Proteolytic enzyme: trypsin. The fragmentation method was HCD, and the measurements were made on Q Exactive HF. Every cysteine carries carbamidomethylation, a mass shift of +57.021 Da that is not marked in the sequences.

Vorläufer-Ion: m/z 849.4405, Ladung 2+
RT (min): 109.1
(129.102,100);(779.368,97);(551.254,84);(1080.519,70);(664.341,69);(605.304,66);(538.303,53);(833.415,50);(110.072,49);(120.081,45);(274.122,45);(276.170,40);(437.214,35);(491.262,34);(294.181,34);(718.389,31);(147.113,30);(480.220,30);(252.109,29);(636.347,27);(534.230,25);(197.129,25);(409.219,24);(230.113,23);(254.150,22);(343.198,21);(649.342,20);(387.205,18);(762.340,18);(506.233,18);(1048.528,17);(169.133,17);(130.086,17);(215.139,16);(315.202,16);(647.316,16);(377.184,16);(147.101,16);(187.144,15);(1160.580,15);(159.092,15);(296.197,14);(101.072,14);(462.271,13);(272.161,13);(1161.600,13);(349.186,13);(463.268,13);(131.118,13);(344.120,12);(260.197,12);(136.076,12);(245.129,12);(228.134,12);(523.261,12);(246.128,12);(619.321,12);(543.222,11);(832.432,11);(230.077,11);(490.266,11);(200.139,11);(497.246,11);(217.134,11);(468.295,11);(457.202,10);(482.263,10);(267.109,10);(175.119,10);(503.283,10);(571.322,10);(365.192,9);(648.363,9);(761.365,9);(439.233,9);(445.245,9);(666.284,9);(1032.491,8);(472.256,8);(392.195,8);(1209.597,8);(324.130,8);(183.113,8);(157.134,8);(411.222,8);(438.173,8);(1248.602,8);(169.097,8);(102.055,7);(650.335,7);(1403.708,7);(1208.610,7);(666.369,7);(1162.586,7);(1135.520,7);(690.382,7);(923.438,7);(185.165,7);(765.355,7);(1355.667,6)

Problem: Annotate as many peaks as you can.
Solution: y1 +K = 147.11, y2 +F = 294.18, y4 +PF = 538.30, y9 = 1080.52, y10 +K = 1208.61, b2 +LT = 215.14, b3 +G = 272.16, b4 +A = 343.20, b5 +F = 490.27, b11 = 1160.58, y1-H2O = 129.10, y1-NH3 = 130.09, y2-H2O = 276.17, b2-H2O = 197.13, b3-H2O = 254.15, b5-H2O = 472.26, a2 = 187.14, a4 = 315.20, a5 = 462.27, internal-TGA = 230.11, internal-TGAF = 377.18, internal-PFF = 392.20, internal-PAMDQ = 543.22, Q immonium = 101.07, F immonium = 120.08

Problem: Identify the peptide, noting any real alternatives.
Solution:
1. LTGAFKPAMDQPFFK [very strong]

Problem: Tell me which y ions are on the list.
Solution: y1, y2, y4, y9 and y10.